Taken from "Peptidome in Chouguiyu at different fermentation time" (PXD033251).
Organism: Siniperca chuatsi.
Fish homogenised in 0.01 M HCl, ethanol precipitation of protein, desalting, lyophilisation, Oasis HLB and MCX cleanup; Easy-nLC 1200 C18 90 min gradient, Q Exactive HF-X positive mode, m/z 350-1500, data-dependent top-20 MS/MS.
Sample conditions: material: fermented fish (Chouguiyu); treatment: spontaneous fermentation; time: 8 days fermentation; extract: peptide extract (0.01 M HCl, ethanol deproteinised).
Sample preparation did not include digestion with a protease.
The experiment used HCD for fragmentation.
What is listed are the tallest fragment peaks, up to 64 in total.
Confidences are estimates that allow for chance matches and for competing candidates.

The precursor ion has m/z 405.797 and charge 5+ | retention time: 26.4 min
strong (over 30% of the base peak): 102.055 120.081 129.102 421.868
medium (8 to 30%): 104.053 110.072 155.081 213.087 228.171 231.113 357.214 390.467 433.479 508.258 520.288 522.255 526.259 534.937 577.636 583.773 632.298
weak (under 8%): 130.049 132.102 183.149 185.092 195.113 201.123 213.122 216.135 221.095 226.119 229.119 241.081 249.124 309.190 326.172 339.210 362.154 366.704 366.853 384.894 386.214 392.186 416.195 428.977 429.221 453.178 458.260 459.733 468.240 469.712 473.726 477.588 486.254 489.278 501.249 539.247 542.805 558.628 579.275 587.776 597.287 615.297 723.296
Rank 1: KVEEEFPDLSKHNNHMA (firm, 99%)
Modified residues: none
Calculated monoisotopic mass: 2023.9422 Da
Matched intensity: 52%
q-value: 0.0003
Residues the ladder does not order: K1-V2, H12-H15, M16-A17
Peak assignments: {"120.081": "immonium F", "421.868": "y11^3", "102.055": "immonium E", "213.087": "internal PD", "583.773": "y10^2", "632.298": "y11^2", "104.053": "immonium M", "526.259": "y9^2", "357.214": "b3", "228.171": "b2", "110.072": "immonium H", "221.095": "y2", "469.712": "y8^2", "615.297": "b5", "201.123": "internal LS", "723.296": "y6", "486.254": "b4", "185.092": "internal PD-CO", "458.260": "a4", "326.172": "internal PDL", "362.154": "y6^2", "587.776": "b10^2", "468.240": "b4-H2O", "579.275": "b10-NH3^2", "229.119": "internal VE", "597.287": "b5-H2O", "216.135": "internal SK"}